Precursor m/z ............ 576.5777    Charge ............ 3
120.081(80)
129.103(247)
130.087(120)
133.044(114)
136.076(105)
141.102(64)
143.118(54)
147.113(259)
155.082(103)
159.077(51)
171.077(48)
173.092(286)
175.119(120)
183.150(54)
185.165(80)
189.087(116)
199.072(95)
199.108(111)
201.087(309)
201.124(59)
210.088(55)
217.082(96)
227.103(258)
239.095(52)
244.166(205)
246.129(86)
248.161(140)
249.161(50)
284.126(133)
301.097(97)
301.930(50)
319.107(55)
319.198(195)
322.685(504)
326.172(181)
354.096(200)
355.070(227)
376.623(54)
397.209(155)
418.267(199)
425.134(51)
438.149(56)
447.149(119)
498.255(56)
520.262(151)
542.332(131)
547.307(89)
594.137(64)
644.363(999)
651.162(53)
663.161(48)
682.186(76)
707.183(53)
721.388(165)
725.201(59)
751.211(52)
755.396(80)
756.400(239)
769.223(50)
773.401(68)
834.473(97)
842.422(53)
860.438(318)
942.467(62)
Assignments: {"y1-18": 129.103, "y1-17": 130.087, "y1": 147.113, "a2": 173.092, "int(SE-28)": 189.087, "int(SE-18)": 199.072, "int(TP)": 199.108, "b2": 201.087, "y4-17^2": 201.124, "int(SE)": 217.082, "int(EP)": 227.103, "y2": 248.161, "b3-18": 284.126, "y3": 319.198, "y6^2": 322.685, "int(PEV)": 326.172, "int(PEVA)": 397.209, "y4": 418.267, "int(PEVAT)": 498.255, "y5": 547.307, "y6": 644.363, "b6": 682.186, "b7-18": 751.211, "y7-18": 755.396, "b7": 769.223, "y7": 773.401, "y8-18": 842.422, "y8": 860.438}
Putative IDs:
1. AETPTESVSEPEVATK with an iron(III) ion in place of three protons (+52.911 Da) (unlocalised) - high, 90%
From protein: DNA ligase 1 (LIG1, P18858)
Species: Homo sapiens
Precursor neutral mass: 1726.711 Da

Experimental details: The sample was taken from Homo sapiens. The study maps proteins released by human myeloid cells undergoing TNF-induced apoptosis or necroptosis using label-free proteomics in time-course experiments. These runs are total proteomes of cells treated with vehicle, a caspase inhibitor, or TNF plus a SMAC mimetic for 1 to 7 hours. The protease used was trypsin. Fragmentation used: HCD.